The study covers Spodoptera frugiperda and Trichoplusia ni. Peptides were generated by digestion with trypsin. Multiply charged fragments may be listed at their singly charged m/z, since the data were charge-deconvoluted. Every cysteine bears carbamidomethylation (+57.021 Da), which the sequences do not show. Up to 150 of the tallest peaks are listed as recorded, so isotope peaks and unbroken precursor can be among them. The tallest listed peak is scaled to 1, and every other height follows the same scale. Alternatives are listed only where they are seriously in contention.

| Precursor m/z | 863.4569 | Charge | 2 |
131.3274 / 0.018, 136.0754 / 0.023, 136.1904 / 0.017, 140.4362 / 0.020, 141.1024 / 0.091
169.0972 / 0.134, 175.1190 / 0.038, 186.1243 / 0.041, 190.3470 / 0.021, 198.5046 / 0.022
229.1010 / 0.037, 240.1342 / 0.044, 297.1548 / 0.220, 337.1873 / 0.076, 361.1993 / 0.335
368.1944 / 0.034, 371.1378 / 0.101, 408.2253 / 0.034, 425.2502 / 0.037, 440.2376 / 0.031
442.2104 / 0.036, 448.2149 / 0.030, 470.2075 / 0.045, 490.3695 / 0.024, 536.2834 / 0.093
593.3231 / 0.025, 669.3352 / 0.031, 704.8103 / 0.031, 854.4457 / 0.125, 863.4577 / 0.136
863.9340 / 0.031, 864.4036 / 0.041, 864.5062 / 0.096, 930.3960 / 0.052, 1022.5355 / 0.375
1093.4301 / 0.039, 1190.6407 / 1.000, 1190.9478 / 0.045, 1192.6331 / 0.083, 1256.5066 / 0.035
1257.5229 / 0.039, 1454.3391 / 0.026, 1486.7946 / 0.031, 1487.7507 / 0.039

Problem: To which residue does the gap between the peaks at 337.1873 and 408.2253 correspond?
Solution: A residue mass of 71.0371, that of alanine (A), matches the observed gap of 71.0380.

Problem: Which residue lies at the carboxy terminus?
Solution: R, that is, arginine.

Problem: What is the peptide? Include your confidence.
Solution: APAPAQPAPAPAPIDWR
Match confidence: 99%
Alternative assignments: -

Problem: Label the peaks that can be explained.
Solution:
- a2, 141.1024
- b2, 169.0972
- y1, 175.1190
- b3, 240.1342
- internal PAQ, 297.1548
- b4, 337.1873
- y2, 361.1993
- internal APAQ, 368.1944
- b5, 408.2253
- b6, 536.2834
- y5-NH3, 669.3352
- y7, 854.4457
- precursor++, 863.4577
- y9, 1022.5355
- y11, 1190.6407
- y14, 1486.7946

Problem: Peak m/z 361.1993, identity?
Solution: Peak at m/z 361.1993, assigned y2: the last 2 residues (WR), charge 1+.

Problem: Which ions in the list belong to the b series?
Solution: b2, b3, b4, b5 and b6.

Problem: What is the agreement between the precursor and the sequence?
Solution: The theoretical m/z is 863.4572, which gives an error of -0.3 ppm.